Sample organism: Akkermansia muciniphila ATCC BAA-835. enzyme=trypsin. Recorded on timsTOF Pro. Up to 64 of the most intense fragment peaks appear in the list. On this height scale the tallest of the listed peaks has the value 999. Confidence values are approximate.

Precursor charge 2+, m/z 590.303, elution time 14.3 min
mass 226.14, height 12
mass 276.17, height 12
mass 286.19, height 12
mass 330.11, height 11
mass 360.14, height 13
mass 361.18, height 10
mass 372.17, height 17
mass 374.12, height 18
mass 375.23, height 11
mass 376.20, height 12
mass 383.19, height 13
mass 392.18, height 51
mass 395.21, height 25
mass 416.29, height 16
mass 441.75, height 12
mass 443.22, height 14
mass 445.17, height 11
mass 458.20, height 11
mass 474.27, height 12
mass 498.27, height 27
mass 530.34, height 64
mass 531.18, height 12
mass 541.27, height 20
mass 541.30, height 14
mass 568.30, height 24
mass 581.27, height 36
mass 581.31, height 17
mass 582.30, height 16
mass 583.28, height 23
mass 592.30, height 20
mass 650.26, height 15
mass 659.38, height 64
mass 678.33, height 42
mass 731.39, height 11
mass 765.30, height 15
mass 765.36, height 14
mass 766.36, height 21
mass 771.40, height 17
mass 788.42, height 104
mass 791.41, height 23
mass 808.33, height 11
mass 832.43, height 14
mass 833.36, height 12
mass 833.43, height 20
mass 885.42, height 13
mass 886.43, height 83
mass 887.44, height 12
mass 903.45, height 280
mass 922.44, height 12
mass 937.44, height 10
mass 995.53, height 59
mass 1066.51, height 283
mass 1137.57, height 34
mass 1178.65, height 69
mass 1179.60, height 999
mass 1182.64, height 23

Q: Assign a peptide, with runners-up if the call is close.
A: IYDEENLKR
Confidence: near certain

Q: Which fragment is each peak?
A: y3 416.29; y4 530.34; y5 659.38; y6 788.42; y7 903.45; y8 1066.51; b3 392.18; b5 650.26; y6-17 771.40; y7-17 886.43; y7-18(2+) 443.22; parent-18(2+) 581.31; parent 1179.60; int. DEE 374.12

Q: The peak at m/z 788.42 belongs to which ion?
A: The peak at m/z 788.42 is the ion y6, which here means the last 6 residues (EENLKR), charge 1+.

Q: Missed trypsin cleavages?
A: 1 missed, following K8.